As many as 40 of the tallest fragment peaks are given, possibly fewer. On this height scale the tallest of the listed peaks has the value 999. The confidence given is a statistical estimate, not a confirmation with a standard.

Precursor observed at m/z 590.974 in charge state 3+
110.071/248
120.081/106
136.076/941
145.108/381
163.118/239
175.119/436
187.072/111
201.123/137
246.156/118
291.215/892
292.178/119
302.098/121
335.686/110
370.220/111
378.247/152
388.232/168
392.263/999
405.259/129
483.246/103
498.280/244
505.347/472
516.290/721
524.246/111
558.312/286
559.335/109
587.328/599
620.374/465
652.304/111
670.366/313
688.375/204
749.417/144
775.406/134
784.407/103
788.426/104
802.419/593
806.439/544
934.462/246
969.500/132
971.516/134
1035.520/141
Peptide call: [+144.1021]-VGSQATNYGEDLTK[+144.1021]
ID confidence: 99%
PTMs: an iTRAQ 4-plex tag on the N-terminus and an iTRAQ 4-plex tag on K14 | Calculated monoisotopic mass: 1769.9039 Da | Explained intensity: 73% | Bond coverage: 11 of 13 | Source protein: Reticulocalbin-1 (Rcn1, Q05186) | Position in protein: 307-320 | Taxon: Mus musculus
Peak labels:
Y immonium: 136.076
whole tag: 145.108
int GE: 187.072
y1: 291.215
int GED: 302.098
b3-H2O: 370.220
b3: 388.232
y2: 392.263
b4-H2O: 498.280
y3: 505.347
b4: 516.290
a5: 559.335
b5: 587.328
y4: 620.374
b6-H2O: 670.366
b6: 688.375
y5: 749.417
b7-H2O: 784.407
y6-H2O: 788.426
b7: 802.419
y6: 806.439
y7: 969.500

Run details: Derived from Mus musculus. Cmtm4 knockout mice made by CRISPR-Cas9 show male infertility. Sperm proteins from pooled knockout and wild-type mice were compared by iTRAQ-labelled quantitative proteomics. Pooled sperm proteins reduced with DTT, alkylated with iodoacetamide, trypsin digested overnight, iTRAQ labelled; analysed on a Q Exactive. Sample details: material: sperm; itraq mix: Cmtm4 knockout and wild type. Proteins were digested with trypsin. Tandem mass spectra were obtained on Q Exactive.